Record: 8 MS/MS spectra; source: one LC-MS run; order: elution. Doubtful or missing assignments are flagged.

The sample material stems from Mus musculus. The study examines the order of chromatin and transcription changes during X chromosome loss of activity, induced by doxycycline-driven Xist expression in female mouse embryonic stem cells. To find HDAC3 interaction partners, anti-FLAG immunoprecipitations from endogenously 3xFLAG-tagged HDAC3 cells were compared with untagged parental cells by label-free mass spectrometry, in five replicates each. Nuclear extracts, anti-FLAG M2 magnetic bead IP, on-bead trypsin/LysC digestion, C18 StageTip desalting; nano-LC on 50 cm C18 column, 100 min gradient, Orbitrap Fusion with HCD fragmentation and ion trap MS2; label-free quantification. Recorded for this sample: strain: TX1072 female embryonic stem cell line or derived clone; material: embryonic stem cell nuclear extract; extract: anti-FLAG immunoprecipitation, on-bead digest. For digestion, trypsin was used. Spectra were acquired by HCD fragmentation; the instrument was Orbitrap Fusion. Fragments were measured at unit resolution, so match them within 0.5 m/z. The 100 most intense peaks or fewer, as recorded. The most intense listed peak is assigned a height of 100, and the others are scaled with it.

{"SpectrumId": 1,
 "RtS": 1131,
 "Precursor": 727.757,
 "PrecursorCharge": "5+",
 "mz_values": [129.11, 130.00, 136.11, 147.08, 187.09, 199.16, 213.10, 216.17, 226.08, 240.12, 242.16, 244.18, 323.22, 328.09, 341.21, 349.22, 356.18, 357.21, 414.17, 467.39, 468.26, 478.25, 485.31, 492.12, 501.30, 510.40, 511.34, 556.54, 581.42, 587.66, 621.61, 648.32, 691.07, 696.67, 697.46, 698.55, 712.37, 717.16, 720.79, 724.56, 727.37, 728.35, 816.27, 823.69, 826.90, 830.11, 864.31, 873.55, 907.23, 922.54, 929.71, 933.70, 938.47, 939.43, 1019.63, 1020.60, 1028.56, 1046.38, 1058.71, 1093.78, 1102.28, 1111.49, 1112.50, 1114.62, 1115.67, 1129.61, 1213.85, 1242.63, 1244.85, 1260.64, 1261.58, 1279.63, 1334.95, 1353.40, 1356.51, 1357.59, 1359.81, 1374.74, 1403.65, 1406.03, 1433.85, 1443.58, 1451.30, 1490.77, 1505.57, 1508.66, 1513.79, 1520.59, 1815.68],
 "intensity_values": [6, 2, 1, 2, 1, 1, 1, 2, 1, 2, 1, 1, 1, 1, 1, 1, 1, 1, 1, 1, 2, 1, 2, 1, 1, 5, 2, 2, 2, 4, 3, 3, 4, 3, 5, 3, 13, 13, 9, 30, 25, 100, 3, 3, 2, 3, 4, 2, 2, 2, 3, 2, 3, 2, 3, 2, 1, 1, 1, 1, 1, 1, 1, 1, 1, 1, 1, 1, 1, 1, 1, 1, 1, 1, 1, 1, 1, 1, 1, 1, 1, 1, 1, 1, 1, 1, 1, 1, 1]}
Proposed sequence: ESEKSLENETLNKEEDCHSPTSKPPKPDQPLK (confidence 0.99)
Explained peaks: 147.08 -> y1, 357.21 -> y3, 485.31 -> y4, 697.46 -> y6, 349.22 -> y6++, 922.54 -> y8, 1019.63 -> y9, 510.40 -> y9++, 717.16 -> y13++, 587.66 -> y16+++, 1046.38 -> b9, 1260.64 -> b11, 816.27 -> b14++, 1102.28 -> b19++, 129.11 -> y1-H2O, 242.16 -> y2-H2O, 467.39 -> y4-H2O, 468.26 -> y4-NH3, 199.16 -> b2-H2O, 328.09 -> b3-H2O, 1028.56 -> b9-H2O, 724.56 -> prec-H2O^5, 698.55 -> y6 isotope, 1020.60 -> y9 isotope, 1261.58 -> b11 isotope

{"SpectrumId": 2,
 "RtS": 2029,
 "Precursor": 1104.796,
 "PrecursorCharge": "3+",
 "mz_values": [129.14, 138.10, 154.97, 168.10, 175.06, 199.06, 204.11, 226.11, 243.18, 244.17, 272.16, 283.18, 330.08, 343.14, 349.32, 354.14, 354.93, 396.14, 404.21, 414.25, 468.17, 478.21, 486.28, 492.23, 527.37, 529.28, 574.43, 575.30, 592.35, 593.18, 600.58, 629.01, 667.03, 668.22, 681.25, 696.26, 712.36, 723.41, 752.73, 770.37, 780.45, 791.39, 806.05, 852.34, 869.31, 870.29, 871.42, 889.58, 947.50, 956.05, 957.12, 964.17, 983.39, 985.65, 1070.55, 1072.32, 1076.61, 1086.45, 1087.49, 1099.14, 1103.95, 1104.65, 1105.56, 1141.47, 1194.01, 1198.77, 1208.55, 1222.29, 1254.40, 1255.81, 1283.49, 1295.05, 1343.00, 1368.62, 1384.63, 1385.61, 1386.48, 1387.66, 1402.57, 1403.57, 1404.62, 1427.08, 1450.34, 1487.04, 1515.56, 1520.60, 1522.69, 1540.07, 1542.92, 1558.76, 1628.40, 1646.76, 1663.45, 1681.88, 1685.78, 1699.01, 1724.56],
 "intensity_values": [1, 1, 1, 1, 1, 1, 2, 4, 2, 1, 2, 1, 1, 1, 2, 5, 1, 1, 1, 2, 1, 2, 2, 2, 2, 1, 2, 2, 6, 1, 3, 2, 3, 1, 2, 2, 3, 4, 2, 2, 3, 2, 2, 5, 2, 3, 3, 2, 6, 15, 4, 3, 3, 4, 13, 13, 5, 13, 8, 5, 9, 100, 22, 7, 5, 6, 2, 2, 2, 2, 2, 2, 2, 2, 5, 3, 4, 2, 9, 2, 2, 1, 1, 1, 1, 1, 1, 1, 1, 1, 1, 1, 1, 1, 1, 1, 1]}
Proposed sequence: SM[Oxidation]ANEANHEETATPQQSSELASMEMNESSR (confidence 0.70); else SMANEANH[Oxidation]EETATPQQSSELASMEMNESSR (confidence 0.20)
Too few site-determining ions to place the modification firmly.
Explained peaks for the leading candidate: 175.06 -> y1, 349.32 -> y3, 478.21 -> y4, 592.35 -> y5, 723.41 -> y6, 852.34 -> y7, 983.39 -> y8, 1070.55 -> y9, 1141.47 -> y10, 1254.40 -> y11, 1685.78 -> y15, 956.05 -> y17++, 1402.57 -> b13, 1086.45 -> b20++, 575.30 -> y5-NH3, 1283.49 -> b12-H2O, 1384.63 -> b13-H2O, 1099.14 -> prec-H2O+++, 593.18 -> y5 isotope, 1403.57 -> b13 isotope

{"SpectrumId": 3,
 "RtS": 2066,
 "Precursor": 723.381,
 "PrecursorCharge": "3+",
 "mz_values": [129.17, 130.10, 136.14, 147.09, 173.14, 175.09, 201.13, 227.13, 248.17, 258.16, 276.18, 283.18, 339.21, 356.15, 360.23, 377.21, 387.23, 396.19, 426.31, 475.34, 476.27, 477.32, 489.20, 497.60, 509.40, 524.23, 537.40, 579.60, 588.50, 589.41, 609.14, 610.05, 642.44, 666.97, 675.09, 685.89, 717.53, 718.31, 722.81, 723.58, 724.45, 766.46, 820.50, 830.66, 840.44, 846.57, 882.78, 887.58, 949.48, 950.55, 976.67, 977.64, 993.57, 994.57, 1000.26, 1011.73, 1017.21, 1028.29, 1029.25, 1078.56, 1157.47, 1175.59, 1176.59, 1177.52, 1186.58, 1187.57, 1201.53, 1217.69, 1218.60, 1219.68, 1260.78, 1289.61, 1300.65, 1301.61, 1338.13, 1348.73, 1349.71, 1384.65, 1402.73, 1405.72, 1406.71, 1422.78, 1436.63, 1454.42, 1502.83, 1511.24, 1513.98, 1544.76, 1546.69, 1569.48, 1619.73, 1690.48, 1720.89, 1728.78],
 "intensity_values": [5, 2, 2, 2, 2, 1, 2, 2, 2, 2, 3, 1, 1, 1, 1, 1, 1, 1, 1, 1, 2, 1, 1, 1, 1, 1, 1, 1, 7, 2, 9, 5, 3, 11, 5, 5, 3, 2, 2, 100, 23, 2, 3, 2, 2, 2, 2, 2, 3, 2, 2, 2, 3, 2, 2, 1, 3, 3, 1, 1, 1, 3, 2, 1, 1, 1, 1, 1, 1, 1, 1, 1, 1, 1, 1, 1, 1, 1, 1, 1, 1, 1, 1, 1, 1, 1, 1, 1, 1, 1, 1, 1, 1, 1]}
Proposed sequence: IGPQLKELNPEEGKMVEEK (confidence 0.99)
Explained peaks: 147.09 -> y1, 276.18 -> y2, 820.50 -> y7, 949.48 -> y8, 475.34 -> y8++, 1078.56 -> y9, 360.23 -> y9+++, 1175.59 -> y10, 588.50 -> y10++, 1289.61 -> y11, 1402.73 -> y12, 830.66 -> y14++, 666.97 -> y17+++, 1028.29 -> y18++, 685.89 -> y18+++, 396.19 -> b4, 509.40 -> b5, 993.57 -> b9, 497.60 -> b9++, 1219.68 -> b11, 1348.73 -> b12, 675.09 -> b12++, 1405.72 -> b13, 882.78 -> b16++, 1011.73 -> b18++, 129.17 -> y1-H2O, 258.16 -> y2-H2O, 387.23 -> y3-H2O, 1157.47 -> y10-H2O, 1201.53 -> b11-H2O, 717.53 -> prec-H2O+++, 994.57 -> b9 isotope, 1176.59 -> y10 isotope, 1349.71 -> b12 isotope, 1406.71 -> b13 isotope

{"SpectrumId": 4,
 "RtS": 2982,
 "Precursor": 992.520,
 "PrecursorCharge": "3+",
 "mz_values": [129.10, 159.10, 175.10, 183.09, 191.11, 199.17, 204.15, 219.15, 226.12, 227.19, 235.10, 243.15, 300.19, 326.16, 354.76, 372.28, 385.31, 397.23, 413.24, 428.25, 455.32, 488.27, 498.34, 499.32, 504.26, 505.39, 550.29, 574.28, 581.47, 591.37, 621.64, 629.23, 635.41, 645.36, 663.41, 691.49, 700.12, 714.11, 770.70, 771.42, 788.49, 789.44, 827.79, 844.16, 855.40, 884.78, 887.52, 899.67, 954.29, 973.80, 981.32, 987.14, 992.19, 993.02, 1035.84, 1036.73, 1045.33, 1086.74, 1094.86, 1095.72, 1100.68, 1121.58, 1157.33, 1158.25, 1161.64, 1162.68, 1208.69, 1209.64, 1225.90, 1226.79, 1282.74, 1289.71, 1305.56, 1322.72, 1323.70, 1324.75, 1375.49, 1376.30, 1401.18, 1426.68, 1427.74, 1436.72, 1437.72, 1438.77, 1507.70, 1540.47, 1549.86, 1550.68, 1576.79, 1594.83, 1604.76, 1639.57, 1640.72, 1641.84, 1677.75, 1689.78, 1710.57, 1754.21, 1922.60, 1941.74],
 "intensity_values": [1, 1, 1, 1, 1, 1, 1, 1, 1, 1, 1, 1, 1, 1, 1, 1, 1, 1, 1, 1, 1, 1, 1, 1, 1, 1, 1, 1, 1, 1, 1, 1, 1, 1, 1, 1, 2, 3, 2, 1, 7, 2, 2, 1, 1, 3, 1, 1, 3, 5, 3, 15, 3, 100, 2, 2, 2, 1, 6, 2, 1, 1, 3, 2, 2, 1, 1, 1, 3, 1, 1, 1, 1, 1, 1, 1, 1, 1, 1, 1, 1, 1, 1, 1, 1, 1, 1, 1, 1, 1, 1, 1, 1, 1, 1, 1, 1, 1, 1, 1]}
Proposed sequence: LLGELHNLRDQHLNNSSFVPSTSLQR (confidence 0.99)
Explained peaks: 175.10 -> y1, 691.49 -> y6, 788.49 -> y7, 887.52 -> y8, 1121.58 -> y10, 1208.69 -> y11, 1322.72 -> y12, 1436.72 -> y13, 1549.86 -> y14, 844.16 -> y15++, 1157.33 -> y20++, 1225.90 -> y21++, 855.40 -> y22+++, 1375.49 -> y24++, 227.19 -> b2, 413.24 -> b4, 663.41 -> b6, 1161.64 -> b10, 1289.71 -> b11, 714.11 -> b12++, 770.70 -> b13++, 827.79 -> b14++, 884.78 -> b15++, 1045.33 -> b18++, 1094.86 -> b19++, 771.42 -> y7-NH3, 199.17 -> a2, 385.31 -> a4, 635.41 -> a6, 789.44 -> y7 isotope, 1162.68 -> b10 isotope, 1209.64 -> y11 isotope, 1437.72 -> y13 isotope

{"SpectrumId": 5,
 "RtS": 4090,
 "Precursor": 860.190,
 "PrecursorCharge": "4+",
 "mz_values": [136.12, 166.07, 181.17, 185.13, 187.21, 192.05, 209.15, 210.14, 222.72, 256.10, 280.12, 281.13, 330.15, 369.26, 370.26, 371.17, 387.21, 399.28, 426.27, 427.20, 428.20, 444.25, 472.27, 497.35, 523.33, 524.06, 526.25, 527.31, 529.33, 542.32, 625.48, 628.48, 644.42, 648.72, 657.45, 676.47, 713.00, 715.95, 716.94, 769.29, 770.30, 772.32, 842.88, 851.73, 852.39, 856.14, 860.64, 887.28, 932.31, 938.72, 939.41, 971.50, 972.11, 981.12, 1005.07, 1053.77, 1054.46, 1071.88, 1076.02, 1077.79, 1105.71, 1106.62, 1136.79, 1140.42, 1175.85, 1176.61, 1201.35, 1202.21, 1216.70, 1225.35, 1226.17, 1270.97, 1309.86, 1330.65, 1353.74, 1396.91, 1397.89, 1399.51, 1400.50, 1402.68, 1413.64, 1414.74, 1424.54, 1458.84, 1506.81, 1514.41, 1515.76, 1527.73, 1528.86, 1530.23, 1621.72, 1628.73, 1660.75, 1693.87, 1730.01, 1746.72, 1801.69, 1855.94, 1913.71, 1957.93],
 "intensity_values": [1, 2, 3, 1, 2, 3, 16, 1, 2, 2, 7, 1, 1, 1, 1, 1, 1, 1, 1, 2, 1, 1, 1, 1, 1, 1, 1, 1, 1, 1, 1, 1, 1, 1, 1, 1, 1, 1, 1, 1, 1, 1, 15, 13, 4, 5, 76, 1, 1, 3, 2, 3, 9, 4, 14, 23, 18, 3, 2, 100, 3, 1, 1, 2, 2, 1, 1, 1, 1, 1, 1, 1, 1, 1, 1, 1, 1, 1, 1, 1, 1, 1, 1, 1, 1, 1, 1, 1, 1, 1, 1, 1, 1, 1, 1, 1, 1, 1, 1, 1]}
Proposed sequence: AHAFVVQQREEELQQTLQQEQNMLDRLR (confidence 0.90)
Explained peaks: 222.72 -> y3++, 971.50 -> y23+++, 1053.77 -> y25+++, 209.15 -> b2, 280.12 -> b3, 192.05 -> b2-NH3, 181.17 -> a2

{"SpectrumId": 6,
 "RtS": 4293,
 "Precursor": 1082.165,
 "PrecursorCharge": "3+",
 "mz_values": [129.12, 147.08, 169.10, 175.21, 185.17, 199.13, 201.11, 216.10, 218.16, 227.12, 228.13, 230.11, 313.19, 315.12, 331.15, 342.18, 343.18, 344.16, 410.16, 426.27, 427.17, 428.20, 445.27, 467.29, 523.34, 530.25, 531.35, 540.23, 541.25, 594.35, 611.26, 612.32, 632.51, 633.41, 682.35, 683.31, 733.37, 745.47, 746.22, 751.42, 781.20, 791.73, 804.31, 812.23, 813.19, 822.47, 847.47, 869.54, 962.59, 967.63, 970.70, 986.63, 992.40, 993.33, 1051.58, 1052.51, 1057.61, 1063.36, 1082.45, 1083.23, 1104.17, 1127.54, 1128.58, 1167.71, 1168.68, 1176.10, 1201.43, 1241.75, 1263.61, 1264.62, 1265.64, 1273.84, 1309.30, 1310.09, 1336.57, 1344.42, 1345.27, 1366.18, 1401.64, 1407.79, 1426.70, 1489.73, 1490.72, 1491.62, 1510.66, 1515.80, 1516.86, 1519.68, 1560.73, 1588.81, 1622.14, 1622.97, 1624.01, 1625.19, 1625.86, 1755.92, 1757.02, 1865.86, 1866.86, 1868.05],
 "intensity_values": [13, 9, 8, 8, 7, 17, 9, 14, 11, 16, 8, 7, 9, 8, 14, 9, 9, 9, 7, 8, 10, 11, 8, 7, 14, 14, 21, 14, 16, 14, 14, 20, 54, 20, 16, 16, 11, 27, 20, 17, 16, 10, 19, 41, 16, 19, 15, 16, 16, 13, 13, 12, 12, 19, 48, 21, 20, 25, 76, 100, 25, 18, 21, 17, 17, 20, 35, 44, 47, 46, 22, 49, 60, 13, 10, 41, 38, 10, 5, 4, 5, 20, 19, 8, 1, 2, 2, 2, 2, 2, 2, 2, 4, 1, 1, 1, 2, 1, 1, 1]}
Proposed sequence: TNDGGLAAGSPAMHVASFAPEPCTDNSDSLIAK (confidence 0.99)
Explained peaks: 147.08 -> y1, 218.16 -> y2, 531.35 -> y5, 733.37 -> y7, 847.47 -> y8, 962.59 -> y9, 1063.36 -> y10, 1263.61 -> y12, 632.51 -> y12++, 1489.73 -> y14, 1560.73 -> y15, 781.20 -> y15++, 1865.86 -> y18, 1051.58 -> y20++, 1201.43 -> y23++, 1344.42 -> y27++, 216.10 -> b2, 445.27 -> b5, 1755.92 -> b19, 129.12 -> y1-H2O, 201.11 -> y2-NH3, 426.27 -> y4-H2O, 199.13 -> b2-NH3, 428.20 -> b5-NH3, 540.23 -> b6-H2O, 541.25 -> b6-NH3, 611.26 -> b7-H2O, 682.35 -> b8-H2O, 1519.68 -> b17-H2O, 869.54 -> b19-H2O++, 530.25 -> a6, 313.19 -> y3-H2O or b3-H2O, 331.15 -> y3 or b3, 427.17 -> b5-H2O or y4-NH3, 745.47 -> y14++ or y21+++, 1264.62 -> y12 isotope, 1490.72 -> y14 isotope, 1866.86 -> y18 isotope

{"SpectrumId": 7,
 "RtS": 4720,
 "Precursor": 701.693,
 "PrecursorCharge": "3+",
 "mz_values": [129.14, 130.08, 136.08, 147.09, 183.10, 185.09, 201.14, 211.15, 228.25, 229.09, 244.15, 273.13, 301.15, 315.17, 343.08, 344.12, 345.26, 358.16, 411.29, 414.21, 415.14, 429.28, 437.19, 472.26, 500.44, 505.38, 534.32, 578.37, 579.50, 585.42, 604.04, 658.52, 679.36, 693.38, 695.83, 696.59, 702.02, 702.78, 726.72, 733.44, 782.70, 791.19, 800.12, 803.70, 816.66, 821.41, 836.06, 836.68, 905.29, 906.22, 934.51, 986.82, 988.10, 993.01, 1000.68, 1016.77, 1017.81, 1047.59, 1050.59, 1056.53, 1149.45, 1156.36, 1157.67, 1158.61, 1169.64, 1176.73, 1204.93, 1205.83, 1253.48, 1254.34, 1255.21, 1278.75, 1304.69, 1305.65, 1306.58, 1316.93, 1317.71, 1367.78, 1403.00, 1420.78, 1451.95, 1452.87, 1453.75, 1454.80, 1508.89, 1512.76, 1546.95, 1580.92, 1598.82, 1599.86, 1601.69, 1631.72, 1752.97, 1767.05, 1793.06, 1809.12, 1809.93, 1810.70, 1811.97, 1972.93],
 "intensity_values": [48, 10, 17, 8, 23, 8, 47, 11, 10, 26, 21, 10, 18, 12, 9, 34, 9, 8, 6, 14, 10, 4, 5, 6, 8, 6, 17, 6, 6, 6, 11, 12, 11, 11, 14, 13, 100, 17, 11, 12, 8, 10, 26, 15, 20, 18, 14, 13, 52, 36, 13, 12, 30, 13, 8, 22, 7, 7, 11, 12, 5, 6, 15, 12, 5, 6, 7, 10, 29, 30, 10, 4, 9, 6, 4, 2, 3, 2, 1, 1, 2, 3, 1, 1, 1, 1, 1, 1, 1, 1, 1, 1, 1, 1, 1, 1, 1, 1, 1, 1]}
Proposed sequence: KPDMPNMLEILKDMNSVK (confidence 0.99)
Explained peaks: 147.09 -> y1, 578.37 -> y5, 693.38 -> y6, 821.41 -> y7, 411.29 -> y7++, 934.51 -> y8, 1047.59 -> y9, 1176.73 -> y10, 1420.78 -> y12, 816.66 -> y14++, 988.10 -> y17++, 472.26 -> b4, 1056.53 -> b9, 1169.64 -> b10, 585.42 -> b10++, 129.14 -> y1-H2O, 228.25 -> y2-H2O, 315.17 -> y3-H2O, 429.28 -> y4-H2O, 695.83 -> prec-H2O+++

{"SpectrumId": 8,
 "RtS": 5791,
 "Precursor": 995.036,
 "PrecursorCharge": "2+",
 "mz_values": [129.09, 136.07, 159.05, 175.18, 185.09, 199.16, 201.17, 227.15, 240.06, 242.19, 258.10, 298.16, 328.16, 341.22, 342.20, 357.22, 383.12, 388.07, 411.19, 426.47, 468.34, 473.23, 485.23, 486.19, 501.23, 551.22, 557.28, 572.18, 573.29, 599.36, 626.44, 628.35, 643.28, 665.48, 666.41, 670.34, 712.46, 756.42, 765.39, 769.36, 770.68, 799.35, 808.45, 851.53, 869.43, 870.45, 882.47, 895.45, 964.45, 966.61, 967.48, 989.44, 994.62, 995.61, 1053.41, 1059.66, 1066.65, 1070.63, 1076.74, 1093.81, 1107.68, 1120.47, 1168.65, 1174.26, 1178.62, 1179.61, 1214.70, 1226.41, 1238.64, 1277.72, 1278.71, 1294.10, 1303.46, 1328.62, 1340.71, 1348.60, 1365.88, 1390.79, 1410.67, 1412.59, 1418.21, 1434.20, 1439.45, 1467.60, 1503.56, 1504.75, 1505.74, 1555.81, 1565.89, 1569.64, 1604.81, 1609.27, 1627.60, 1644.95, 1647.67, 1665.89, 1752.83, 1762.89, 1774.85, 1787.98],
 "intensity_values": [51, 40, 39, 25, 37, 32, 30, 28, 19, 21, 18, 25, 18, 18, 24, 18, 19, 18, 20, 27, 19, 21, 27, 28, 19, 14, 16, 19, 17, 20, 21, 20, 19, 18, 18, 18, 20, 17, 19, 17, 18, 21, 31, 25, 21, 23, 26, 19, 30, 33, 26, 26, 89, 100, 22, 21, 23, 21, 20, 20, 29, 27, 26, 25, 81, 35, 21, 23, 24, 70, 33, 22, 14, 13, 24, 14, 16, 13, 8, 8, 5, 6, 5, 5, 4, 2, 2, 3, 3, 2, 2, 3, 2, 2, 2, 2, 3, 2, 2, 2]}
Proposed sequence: LLAGDEIVAINDVSLSGFR (confidence 0.99)
Explained peaks: 175.18 -> y1, 666.41 -> y6, 765.39 -> y7, 1107.68 -> y10, 1178.62 -> y11, 1277.72 -> y12, 1390.79 -> y13, 1762.89 -> y17, 227.15 -> b2, 298.16 -> b3, 599.36 -> b6, 712.46 -> b7, 882.47 -> b9, 1410.67 -> b14, 199.16 -> a2, 1179.61 -> y11 isotope, 1278.71 -> y12 isotope